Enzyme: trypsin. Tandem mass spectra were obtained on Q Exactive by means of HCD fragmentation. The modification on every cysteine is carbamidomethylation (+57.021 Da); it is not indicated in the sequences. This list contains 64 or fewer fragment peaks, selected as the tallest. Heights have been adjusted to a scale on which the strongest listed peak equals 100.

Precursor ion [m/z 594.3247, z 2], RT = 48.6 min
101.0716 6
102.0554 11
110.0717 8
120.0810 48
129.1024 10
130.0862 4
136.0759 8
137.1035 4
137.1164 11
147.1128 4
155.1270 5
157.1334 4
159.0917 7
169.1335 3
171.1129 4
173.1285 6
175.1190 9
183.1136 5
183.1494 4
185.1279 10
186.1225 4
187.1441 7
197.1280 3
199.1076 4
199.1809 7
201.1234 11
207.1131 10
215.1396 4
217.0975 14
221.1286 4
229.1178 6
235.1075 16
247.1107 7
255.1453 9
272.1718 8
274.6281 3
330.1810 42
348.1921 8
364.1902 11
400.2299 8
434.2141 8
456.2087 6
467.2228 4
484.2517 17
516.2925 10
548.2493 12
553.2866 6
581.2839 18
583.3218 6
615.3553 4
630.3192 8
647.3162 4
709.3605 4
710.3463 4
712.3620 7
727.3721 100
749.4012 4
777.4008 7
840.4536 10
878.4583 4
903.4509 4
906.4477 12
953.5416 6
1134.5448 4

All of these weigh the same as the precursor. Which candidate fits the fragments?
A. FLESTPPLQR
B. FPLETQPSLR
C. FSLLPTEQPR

C

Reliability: 99%
Peak identities:
  101.0716 immonium Q
  102.0554 immonium E
  120.0810 immonium F
  171.1129 int. PT-CO
  173.1285 int. SL-CO
  175.1190 y1+
  183.1136 int. SL-H2O
  199.1076 int. PT
  201.1234 int. SL
  207.1131 a2+
  217.0975 b2-H2O+
  235.1075 b2+
  255.1453 y2-NH3+
  272.1718 y2+
  330.1810 b3-H2O+
  348.1921 b3+
  364.1902 y6++
  400.2299 y3+
  456.2087 int. PTEQ
  630.3192 y5+
  709.3605 y6-H2O+
  710.3463 y6-NH3+
  727.3721 y6+
  840.4536 y7+
  953.5416 y8+